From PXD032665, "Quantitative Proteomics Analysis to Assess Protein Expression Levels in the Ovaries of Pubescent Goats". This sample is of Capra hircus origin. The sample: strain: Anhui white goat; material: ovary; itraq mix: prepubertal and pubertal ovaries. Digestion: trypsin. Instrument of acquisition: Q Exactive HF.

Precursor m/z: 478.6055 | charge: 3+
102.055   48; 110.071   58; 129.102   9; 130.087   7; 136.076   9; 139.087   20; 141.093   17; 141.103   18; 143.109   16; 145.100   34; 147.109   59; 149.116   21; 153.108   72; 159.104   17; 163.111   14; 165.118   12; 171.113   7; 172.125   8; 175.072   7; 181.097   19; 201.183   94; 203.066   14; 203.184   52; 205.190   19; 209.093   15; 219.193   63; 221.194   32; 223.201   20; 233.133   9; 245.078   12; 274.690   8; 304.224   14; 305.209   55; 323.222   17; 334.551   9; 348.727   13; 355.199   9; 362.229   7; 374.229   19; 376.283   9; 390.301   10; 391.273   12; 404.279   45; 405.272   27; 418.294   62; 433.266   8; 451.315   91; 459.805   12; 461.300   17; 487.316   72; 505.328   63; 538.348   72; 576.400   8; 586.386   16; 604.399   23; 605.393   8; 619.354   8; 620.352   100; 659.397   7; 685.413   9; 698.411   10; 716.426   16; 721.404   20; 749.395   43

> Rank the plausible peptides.
* (itraq8)-LSDEFSK(itraq8)	99%

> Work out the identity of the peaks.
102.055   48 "imm E"; 110.071   58 "none"; 129.102   9 "none"; 130.087   7 "none"; 136.076   9 "none"; 139.087   20 "none"; 141.093   17 "none"; 141.103   18 "none"; 143.109   16 "none"; 145.100   34 "none"; 147.109   59 "none"; 149.116   21 "none"; 153.108   72 "none"; 159.104   17 "none"; 163.111   14 "none"; 165.118   12 "none"; 171.113   7 "none"; 172.125   8 "none"; 175.072   7 "none"; 181.097   19 "none"; 201.183   94 "none"; 203.066   14 "none"; 203.184   52 "none"; 205.190   19 "none"; 209.093   15 "none"; 219.193   63 "none"; 221.194   32 "none"; 223.201   20 "none"; 233.133   9 "none"; 245.078   12 "none"; 274.690   8 "none"; 304.224   14 "none"; 305.209   55 "whole tag"; 323.222   17 "none"; 334.551   9 "none"; 348.727   13 "none"; 355.199   9 "none"; 362.229   7 "none"; 374.229   19 "none"; 376.283   9 "none"; 390.301   10 "a1"; 391.273   12 "none"; 404.279   45 "none"; 405.272   27 "none"; 418.294   62 "b1"; 433.266   8 "none"; 451.315   91 "y1"; 459.805   12 "none"; 461.300   17 "none"; 487.316   72 "b2-H2O"; 505.328   63 "b2"; 538.348   72 "y2"; 576.400   8 "none"; 586.386   16 "none"; 604.399   23 "none"; 605.393   8 "none"; 619.354   8 "none"; 620.352   100 "b3"; 659.397   7 "none"; 685.413   9 "y3"; 698.411   10 "none"; 716.426   16 "none"; 721.404   20 "a4"; 749.395   43 "b4"

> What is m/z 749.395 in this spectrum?
The signal at m/z 749.395 corresponds to b4, namely the first 4 residues (LSDE), charge 1+.

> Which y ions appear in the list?
y1, y2 and y3.